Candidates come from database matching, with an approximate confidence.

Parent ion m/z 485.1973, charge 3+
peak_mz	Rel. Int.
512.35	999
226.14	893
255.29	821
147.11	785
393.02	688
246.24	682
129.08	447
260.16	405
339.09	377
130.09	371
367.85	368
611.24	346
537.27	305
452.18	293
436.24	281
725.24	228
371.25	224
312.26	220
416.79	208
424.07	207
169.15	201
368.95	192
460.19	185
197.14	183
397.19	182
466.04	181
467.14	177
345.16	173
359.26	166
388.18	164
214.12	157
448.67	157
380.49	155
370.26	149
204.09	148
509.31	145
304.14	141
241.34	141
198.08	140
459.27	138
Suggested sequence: S[Phospho]RES[Phospho]LNM[Oxidation]DVVK (prob. 0.99)
Mods: phosphorylation on S1, phosphorylation on S4 and oxidation on M7 | Elemental formula: C52H94N16O26P2S | Theoretical neutral mass: 1452.5721 Da | Mass error: -1.4 ppm | Matched intensity: 28% | Source protein: Kinesin light chain 1 (Klc1, O88447) | Measured neutral mass: 1452.570 Da
Peak assignments:
m/z 129.08: y1-H2O
m/z 147.11: y1
m/z 226.14: b2-H3PO4
m/z 246.24: y2
m/z 304.14: y5++
m/z 345.16: y3
m/z 448.67: b7-H3PO4++
m/z 460.19: y4

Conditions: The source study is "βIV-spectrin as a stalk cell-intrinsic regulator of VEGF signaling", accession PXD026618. Derived from Mus musculus. Experimental condition: material: endothelial cells; extract: phosphopeptide enrichment, TiO2. Data were collected on Orbitrap Fusion Lumos. The fragment scans are low resolution (about ±0.5 m/z).